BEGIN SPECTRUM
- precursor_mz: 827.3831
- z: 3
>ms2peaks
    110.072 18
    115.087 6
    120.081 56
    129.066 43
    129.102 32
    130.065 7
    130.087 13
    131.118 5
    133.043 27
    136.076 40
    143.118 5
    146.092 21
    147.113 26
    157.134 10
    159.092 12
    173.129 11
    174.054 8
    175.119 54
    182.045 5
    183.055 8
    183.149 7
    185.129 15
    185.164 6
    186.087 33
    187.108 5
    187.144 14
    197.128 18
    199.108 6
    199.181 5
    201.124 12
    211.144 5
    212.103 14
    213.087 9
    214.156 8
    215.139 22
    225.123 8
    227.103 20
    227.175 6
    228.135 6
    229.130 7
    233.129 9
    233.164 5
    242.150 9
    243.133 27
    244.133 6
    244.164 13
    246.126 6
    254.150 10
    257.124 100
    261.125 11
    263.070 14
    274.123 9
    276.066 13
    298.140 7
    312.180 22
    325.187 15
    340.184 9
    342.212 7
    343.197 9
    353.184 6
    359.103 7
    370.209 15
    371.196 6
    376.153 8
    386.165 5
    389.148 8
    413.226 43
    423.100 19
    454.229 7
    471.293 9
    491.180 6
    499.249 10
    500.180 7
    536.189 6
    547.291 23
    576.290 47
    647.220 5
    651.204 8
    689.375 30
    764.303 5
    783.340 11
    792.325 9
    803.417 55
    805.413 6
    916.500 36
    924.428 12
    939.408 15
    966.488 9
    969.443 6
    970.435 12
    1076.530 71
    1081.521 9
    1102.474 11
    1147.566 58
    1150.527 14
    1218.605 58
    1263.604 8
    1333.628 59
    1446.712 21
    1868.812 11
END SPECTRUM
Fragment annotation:
ion	m/z
y1	175.119
y2	312.180
y3	413.226
y4	576.290
y5	689.375
y6	803.417
y7	916.500
y8	1076.530
y9	1147.566
y10	1218.605
y11	1333.628
y12	1446.712
y15	1868.812
b2	129.066
b3	257.124
b4	370.209
b5	499.249
b4-NH3	353.184
b9-CH4SO	970.435
a3	229.130
a4	342.212
int GQ	186.087
int QL-CO	214.156
int LE-CO	215.139
int LE-H2O	225.123
int LN	228.135
int QL	242.150
int LE	243.133
int LC[Carbamidomethyl]-CO	246.126
int M[Oxidation]L	261.125
int DM[Oxidation]	263.070
int LC[Carbamidomethyl]	274.123
int C[Carbamidomethyl]D	276.066
int QLE	371.196
int DM[Oxidation]L	376.153
int LC[Carbamidomethyl]D	389.148
int C[Carbamidomethyl]DM[Oxidation]	423.100
int DM[Oxidation]LD	491.180
int LC[Carbamidomethyl]DM[Oxidation]	536.189
H immonium	110.072
C(cam) immonium	133.043
Y immonium	136.076
Candidates, best first:
1. AGQLELC[Carbamidomethyl]DM[Oxidation]LDAAC[Carbamidomethyl]LNLYTHR | 0.99
Modified residues: carbamidomethylation on C7, oxidation on M9 and carbamidomethylation on C14 | Elemental formula: C103H166N30O35S3 | Calculated mass: 2479.1294 Da | Precursor mass error: -0.8 ppm | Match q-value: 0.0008 | Residues whose order the peaks leave open: A1-G2, C7-M9

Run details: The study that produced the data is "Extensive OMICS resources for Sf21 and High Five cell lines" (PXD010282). Species in the dataset: Spodoptera frugiperda and Trichoplusia ni. Sample details: strain: Sf21; material: cells; extract: tryptic peptides, high pH reversed-phase prefractionated; method: MaxQuant Andromeda peak list, HCD FTMS. The proteins underwent trypsin digestion. Fragment peaks have been charge-reduced to 1+ wherever their charge could be determined.